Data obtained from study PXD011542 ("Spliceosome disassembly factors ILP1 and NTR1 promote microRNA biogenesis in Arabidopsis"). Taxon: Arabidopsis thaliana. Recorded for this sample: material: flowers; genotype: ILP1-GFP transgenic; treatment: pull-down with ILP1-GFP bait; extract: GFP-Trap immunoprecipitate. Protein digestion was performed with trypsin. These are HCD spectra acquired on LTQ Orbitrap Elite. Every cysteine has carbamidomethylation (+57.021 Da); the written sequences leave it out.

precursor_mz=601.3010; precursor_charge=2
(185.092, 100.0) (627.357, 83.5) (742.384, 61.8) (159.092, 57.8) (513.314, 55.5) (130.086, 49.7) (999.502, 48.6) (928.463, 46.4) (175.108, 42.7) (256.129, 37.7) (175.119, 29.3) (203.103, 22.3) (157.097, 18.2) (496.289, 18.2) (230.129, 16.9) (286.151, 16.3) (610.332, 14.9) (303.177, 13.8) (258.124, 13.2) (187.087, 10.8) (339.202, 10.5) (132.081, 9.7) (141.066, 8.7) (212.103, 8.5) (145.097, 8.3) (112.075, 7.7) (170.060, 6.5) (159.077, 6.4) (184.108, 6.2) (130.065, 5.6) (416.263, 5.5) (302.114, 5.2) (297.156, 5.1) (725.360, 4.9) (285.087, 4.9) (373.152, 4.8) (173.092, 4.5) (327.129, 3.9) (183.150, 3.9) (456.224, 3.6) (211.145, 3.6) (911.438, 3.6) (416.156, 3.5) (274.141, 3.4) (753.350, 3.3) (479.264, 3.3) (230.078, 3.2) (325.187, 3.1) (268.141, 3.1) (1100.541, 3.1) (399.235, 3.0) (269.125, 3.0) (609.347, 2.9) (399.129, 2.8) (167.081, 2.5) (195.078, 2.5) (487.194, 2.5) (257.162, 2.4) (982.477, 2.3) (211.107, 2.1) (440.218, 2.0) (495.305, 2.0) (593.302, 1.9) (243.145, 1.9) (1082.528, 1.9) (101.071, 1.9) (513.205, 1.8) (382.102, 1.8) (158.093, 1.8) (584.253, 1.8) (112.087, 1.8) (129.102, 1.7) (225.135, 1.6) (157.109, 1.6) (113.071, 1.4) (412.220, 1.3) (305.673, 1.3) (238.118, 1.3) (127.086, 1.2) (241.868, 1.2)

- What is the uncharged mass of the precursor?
  First m/z − 1.00728, then × 2: 1200.587 Da.

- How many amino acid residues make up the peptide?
  Its length is 10 residues.

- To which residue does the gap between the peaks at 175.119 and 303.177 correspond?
  The two peaks differ by 128.058; this matches glutamine (Q), residue mass 128.059.

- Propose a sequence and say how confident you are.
    TTAWDNPLQR (very high, 99%)

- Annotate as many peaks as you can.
  * 101.071 = imm(Q)
* 112.087 = imm(R-NH3)
* 145.097 = internal TA-CO
* 157.109 = y1-H2O
* 158.093 = y1-NH3
* 159.092 = imm(W)
* 173.092 = internal TA
* 175.108 = a2
* 175.119 = y1
* 183.150 = internal PL-CO
* 184.108 = internal NP-CO
* 185.092 = b2-H2O
* 203.103 = b2
* 211.145 = internal PL
* 212.103 = internal NP
* 230.078 = internal DN
* 230.129 = internal AW-CO
* 256.129 = b3-H2O
* 258.124 = internal AW
* 274.141 = b3
* 286.151 = y2-NH3
* 302.114 = internal WD
* 303.177 = y2
* 325.187 = internal NPL
* 327.129 = internal DNP
* 339.202 = internal PLQ
* 373.152 = internal AWD
* 399.235 = y3-NH3
* 416.156 = internal WDN
* 416.263 = y3
* 456.224 = y7-NH3^2
* 487.194 = internal AWDN
* 495.305 = y4-H2O
* 496.289 = y4-NH3
* 513.314 = y4
* 610.332 = y5-NH3
* 627.357 = y5
* 725.360 = y6-NH3
* 742.384 = y6
* 911.438 = y7-NH3
* 928.463 = y7
* 982.477 = y8-NH3
* 999.502 = y8
* 1082.528 = y9-H2O
* 1100.541 = y9

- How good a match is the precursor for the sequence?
  Theoretical m/z 601.3016; mass error -1.1 ppm.

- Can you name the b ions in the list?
  b2 and b3.

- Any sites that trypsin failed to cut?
  No site was missed.